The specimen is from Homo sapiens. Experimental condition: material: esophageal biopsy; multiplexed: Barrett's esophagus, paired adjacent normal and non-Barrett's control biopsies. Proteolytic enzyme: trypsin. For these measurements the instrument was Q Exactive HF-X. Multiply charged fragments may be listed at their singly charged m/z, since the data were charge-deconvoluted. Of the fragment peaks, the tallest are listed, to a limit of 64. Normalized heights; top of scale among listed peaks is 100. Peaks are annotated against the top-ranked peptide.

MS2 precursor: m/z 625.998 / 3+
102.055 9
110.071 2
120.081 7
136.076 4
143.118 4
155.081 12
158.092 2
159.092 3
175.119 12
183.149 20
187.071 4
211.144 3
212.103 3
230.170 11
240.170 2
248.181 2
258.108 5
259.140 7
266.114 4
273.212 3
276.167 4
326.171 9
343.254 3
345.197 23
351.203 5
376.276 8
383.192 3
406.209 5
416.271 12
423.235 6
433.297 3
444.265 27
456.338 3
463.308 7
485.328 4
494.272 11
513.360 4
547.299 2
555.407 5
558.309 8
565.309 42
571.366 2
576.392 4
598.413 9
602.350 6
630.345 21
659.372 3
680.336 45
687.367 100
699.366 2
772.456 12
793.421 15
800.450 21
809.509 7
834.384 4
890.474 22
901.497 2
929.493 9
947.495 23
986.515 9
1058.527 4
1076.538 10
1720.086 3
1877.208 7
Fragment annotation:
immonium E 102.055
immonium F 120.081
int(GP) 155.081
y(1)-NH3+ 158.092
immonium W 159.092
y(1)+ 175.119
int(PI-CO) 183.149
int(EG) 187.071
int(PI) 211.144
cleaved tag 230.170
int(DAA) 258.108
y(2)-NH3+ 259.140
y(2)+ 276.167
int(PID) 326.171
b(1)+ 345.197
int(GPID) 383.192
y(3)-NH3+ 406.209
a(2)+ 416.271
y(3)+ 423.235
b(2)+ 444.265
y(4)+ 494.272
y(5)-H2O+ 547.299
y(5)+ 565.309
a(3)+ 602.350
b(3)+ 630.345
a(4)+ 659.372
y(6)+ 680.336
b(4)+ 687.367
a(5)+ 772.456
y(7)+ 793.421
b(5)+ 800.450
y(8)+ 890.474
a(6)+ 901.497
b(6)+ 929.493
y(9)+ 947.495
b(7)+ 986.515
y(10)-H2O+ 1058.527
y(10)+ 1076.538
Suggested sequence: [TMT6plex]-DVWGIEGPIDAAFTR [0.99]
Formula: C83[13C]4H131N20[15N]O25
Calculated mass: 1874.9730 Da
Cleavages seen: 14 of 14
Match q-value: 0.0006
Organism: Homo sapiens
Measured neutral mass: 1874.972 Da
Residues the ladder does not order: none